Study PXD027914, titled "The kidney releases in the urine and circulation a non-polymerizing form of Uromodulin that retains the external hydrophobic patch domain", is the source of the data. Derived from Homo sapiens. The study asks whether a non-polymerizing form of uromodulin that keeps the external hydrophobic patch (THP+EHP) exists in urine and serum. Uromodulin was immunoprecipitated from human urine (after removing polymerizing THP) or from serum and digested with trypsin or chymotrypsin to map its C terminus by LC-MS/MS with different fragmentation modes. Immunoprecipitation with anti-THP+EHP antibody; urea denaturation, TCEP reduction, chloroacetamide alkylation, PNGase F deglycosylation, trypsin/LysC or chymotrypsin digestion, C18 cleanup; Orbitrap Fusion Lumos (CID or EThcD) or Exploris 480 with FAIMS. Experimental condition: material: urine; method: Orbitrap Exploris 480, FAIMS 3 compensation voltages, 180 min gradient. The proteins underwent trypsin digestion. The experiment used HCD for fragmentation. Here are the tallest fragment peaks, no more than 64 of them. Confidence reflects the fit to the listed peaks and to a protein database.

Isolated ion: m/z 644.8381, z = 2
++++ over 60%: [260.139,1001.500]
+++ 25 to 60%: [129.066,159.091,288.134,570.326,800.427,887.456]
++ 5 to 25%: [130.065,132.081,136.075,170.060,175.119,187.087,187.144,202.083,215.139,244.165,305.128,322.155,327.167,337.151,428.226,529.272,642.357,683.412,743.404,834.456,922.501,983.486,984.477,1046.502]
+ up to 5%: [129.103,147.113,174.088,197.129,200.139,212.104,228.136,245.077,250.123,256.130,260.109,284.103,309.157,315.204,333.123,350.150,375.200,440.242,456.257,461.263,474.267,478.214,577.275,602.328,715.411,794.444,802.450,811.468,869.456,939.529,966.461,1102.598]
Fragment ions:
ion	m/z
y1-H2O	129.10
immonium Y	136.08
y1	147.11
immonium W	159.09
y5-H2O++	228.14
y2	244.17
y3	315.20
a2	322.16
b2	350.15
y9-H2O++	461.26
b3	478.21
y6	570.33
y7	683.41
y8-NH3	794.44
y8	811.47
y9-NH3	922.50
y9	939.53
y10	1102.60
Peptide: WYQQLPGTAPK (prob. 99%)
Elemental formula: C61H89N15O16
Monoisotopic mass: 1287.6612 Da
Mass error: +0.4 ppm
Cleavages seen: 8 of 10
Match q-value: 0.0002
Observed mass: 1287.662 Da
Termini: one end was not made by the enzyme
Order not shown by the fragments: P6-T8